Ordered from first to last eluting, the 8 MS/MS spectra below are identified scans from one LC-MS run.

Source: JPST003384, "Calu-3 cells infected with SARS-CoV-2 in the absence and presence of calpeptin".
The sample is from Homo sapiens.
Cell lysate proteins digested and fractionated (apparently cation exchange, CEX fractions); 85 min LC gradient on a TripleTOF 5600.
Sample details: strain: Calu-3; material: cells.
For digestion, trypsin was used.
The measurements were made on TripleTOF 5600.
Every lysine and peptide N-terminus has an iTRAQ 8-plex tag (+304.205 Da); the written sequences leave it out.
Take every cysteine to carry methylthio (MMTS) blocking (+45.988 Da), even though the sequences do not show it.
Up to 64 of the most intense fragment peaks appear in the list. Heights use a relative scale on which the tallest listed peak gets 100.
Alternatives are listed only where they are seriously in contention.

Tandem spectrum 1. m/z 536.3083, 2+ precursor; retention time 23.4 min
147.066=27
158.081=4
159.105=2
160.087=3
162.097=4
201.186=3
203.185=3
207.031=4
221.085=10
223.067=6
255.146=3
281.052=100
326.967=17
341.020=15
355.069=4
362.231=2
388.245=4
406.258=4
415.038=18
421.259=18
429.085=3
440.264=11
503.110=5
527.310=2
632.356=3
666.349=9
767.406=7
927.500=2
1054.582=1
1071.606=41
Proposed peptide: TPEPAPR (85%)
Interpreted peaks: 440.264 (y4); 666.349 (y6); 406.258 (b1); 632.356 (b3); 255.146 (y2-NH3); 527.310 (precursor-H2O^2+); 1071.606 (precursor)

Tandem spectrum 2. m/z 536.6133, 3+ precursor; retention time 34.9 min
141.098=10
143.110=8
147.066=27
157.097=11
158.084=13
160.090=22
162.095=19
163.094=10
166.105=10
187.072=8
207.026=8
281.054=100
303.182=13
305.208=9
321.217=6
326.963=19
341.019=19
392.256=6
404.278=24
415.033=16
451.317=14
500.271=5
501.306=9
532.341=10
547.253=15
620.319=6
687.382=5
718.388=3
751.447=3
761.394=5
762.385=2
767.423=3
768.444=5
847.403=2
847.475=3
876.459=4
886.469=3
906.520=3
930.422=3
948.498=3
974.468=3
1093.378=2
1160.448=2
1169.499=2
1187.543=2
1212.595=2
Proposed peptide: VQEGETIEDGAR (99%)
Interpreted peaks: 303.182 (y3); 547.253 (y5); 761.394 (y7); 404.278 (b1); 532.341 (b2); 948.498 (b6); 930.422 (y9-NH3); 1187.543 (y11-NH3)

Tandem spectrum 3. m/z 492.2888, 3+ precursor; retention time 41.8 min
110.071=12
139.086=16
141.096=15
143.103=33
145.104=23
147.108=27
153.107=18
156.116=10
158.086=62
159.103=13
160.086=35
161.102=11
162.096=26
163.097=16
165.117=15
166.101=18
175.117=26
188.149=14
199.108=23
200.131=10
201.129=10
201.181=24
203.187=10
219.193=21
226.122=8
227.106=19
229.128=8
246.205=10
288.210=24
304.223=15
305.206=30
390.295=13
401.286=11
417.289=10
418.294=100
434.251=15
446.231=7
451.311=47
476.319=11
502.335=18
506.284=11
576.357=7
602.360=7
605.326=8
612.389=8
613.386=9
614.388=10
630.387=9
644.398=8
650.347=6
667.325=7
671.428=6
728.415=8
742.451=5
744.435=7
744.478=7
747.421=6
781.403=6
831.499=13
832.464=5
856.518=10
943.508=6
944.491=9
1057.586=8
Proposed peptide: LPESNQTLLR (99%)
Interpreted peaks: 175.117 (y1); 401.286 (y3); 502.335 (y4); 630.387 (y5); 744.435 (y6); 418.294 (b1); 644.398 (b3); 612.389 (y5-H2O); 390.295 (a1)

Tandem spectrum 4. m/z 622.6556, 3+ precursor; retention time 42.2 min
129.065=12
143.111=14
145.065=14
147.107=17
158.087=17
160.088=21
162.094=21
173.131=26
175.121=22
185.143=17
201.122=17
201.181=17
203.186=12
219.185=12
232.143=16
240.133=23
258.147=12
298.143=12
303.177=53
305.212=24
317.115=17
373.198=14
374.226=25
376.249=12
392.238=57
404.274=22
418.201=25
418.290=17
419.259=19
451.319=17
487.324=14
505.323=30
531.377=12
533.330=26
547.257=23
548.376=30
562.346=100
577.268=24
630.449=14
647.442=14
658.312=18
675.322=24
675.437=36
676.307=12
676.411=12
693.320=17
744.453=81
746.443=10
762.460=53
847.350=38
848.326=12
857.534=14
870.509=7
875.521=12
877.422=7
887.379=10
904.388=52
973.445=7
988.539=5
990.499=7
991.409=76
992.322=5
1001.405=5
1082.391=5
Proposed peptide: SLGLSLSGGDQEDAGR (99%)
Interpreted peaks: 175.121 (y1); 232.143 (y2); 303.177 (y3); 418.201 (y4); 547.257 (y5); 847.350 (y8); 904.388 (y9); 991.409 (y10); 392.238 (b1); 505.323 (b2); 562.346 (b3); 675.437 (b4); 762.460 (b5); 487.324 (b2-H2O); 744.453 (b5-H2O); 857.534 (b6-H2O); 647.442 (a4); 129.065 (int. AG); 201.122 (int. LS); 240.133 (int. GLS-H2O); 258.147 (int. GLS); 305.212 (tag ion)

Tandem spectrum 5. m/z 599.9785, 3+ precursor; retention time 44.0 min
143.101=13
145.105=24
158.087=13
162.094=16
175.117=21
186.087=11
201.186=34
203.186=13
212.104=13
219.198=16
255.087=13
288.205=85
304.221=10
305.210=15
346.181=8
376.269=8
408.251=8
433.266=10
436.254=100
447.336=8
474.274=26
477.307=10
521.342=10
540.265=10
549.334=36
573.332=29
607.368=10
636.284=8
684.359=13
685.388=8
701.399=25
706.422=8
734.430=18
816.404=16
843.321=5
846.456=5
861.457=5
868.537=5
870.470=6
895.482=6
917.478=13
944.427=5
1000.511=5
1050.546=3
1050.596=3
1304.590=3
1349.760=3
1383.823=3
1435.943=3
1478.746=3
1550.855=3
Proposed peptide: MLGQM(+15.99)TDQVADLR (99%)
Interpreted peaks: 175.117 (y1); 288.205 (y2); 474.274 (y4); 573.332 (y5); 701.399 (y6); 917.478 (y8); 436.254 (b1); 549.334 (b2); 734.430 (b4); 684.359 (y6-NH3); 1000.511 (y9-CH4SO); 408.251 (a1); 521.342 (a2); 706.422 (a4); 186.087 (int. GQ)

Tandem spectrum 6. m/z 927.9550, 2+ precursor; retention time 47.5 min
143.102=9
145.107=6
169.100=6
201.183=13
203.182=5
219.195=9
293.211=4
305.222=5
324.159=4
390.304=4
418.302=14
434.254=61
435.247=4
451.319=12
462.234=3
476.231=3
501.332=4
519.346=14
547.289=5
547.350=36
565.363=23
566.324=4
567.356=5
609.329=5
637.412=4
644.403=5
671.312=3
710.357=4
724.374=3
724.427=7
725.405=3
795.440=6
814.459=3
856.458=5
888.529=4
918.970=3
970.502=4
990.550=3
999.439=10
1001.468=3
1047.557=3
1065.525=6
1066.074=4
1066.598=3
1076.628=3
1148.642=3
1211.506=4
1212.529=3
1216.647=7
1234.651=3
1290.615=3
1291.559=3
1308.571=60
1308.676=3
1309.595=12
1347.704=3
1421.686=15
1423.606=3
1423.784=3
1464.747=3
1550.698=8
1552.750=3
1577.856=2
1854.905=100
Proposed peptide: ELPPDQAEYCIAR (90%)
Interpreted peaks: 671.312 (y5); 999.439 (y8); 1211.506 (y10); 1308.571 (y11); 434.254 (b1); 547.350 (b2); 644.403 (b3); 856.458 (b5); 1291.559 (y11-NH3); 519.346 (a2); 1854.905 (precursor)

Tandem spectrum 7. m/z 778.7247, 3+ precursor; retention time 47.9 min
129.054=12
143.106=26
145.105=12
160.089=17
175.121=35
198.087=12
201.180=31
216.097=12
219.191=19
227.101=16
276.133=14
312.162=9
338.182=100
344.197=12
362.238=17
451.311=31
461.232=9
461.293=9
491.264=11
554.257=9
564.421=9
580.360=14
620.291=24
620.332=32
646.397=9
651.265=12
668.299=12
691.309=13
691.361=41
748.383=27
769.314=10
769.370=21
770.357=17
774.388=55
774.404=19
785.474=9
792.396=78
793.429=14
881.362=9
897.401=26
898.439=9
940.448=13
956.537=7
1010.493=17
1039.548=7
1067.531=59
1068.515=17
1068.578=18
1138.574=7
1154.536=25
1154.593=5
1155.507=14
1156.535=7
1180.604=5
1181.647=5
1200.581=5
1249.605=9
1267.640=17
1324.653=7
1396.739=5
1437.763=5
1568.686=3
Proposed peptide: GEEATFQISGLQTNTDYR (99%)
Interpreted peaks: 175.121 (y1); 338.182 (y2); 554.257 (y4); 668.299 (y5); 897.401 (y7); 1010.493 (y8); 1154.536 (y10); 362.238 (b1); 691.361 (b4); 792.396 (b5); 1067.531 (b7); 1180.604 (b8); 1267.640 (b9); 1324.653 (b10); 1437.763 (b11); 651.265 (y5-NH3); 1249.605 (y11-H2O); 774.388 (b5-H2O); 198.087 (int. TN-H2O); 216.097 (int. TN); 276.133 (int. FQ)

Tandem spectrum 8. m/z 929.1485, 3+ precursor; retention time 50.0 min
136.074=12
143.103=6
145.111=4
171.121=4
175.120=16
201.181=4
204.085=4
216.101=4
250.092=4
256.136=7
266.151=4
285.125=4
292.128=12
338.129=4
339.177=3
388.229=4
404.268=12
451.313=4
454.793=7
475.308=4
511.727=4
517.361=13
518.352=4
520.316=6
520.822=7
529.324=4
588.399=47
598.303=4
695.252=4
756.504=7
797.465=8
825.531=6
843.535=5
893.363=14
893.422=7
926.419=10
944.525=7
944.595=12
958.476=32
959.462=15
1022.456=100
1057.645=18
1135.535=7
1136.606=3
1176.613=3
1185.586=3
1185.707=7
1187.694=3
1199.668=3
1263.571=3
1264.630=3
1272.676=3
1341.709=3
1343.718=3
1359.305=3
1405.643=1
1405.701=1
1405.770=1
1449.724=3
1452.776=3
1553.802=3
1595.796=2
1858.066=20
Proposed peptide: VLAPASTLQSSYQIPTENSM(+15.99)TAR (90%)
Interpreted peaks: 175.120 (y1); 1022.456 (y9); 511.727 (y9^2+); 1135.535 (y10); 1263.571 (y11); 517.361 (b2); 588.399 (b3); 756.504 (b5); 843.535 (b6); 1057.645 (b8); 1185.707 (b9); 292.128 (int. YQ); 136.074 (imm(Y))